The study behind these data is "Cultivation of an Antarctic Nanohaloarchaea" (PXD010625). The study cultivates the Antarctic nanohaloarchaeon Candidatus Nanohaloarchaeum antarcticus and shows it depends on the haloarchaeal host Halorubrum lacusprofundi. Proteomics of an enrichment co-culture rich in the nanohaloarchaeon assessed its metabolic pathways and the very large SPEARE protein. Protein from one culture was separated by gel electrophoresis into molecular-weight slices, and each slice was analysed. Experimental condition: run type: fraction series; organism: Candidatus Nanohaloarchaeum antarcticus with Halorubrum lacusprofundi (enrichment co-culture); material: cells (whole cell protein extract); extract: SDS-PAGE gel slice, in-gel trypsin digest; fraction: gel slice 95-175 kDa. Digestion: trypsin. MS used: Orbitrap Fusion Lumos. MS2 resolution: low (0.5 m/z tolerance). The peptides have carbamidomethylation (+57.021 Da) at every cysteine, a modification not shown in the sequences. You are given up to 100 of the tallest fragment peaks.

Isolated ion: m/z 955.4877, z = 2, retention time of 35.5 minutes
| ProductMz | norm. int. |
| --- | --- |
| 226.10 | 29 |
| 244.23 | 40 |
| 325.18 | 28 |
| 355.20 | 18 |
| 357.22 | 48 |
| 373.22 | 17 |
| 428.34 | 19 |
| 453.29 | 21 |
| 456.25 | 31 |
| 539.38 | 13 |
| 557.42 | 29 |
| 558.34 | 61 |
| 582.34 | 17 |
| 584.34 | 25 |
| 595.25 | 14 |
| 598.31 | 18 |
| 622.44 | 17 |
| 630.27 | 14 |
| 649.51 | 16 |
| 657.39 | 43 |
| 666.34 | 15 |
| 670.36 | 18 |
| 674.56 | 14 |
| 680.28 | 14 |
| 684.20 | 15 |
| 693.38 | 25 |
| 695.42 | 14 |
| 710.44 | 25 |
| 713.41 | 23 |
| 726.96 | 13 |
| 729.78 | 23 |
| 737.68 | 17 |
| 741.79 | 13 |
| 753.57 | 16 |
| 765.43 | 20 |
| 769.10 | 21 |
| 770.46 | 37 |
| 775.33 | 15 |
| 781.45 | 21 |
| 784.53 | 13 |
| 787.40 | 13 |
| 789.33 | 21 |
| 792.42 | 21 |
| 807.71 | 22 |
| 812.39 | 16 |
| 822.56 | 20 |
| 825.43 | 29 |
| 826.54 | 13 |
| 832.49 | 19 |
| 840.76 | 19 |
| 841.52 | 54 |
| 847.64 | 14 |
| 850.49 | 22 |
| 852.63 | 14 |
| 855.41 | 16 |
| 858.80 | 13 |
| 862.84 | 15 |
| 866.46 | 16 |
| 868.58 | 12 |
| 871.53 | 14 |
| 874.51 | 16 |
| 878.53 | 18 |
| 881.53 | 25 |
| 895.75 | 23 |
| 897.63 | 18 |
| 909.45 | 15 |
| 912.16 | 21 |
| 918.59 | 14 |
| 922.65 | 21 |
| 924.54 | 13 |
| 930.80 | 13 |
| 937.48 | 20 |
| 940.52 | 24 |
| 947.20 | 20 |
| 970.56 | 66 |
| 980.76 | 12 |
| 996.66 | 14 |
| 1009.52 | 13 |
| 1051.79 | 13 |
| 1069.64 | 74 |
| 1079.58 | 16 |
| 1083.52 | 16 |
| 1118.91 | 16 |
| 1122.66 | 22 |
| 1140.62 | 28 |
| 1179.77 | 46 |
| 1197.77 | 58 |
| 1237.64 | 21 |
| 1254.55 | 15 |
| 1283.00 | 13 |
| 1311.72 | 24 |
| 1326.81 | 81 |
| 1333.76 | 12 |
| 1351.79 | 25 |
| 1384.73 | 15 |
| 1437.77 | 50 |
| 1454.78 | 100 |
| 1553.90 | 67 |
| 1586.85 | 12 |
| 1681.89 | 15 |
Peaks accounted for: 1454.78 is y13+ | 1326.81 is y12+ | 1069.64 is y10+ | 1553.90 is y14+ | 970.56 is y9+ | 558.34 is y5+ | 1197.77 is y11+ | 841.52 is y8+ | 1437.77 is y13-NH3+ | 357.22 is b3+ | 657.39 is y6+ | 244.23 is y2+ | 770.46 is y7+ | 456.25 is b4+ | 1140.62 is b10+ | 584.34 is b5+ | 940.52 is b8+ | 713.41 is b6+ | 1122.66 is b10-H2O+ | 428.34 is a4+ | 355.20 is y3-H2O+ | 373.22 is y3+ | 1681.89 is y15+ | 695.42 is b6-H2O+
Proposed peptide: MPQVQEQVEALVGQEPK
ID confidence: 0.99
Formula: C82H136N22O28S; Mass error: -0.3 ppm; Share of listed intensity explained: 43%; Cleavages seen: 13 of 16; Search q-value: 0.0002; Residues whose order the peaks leave open: M1-P2, G13-Q14, P16-K17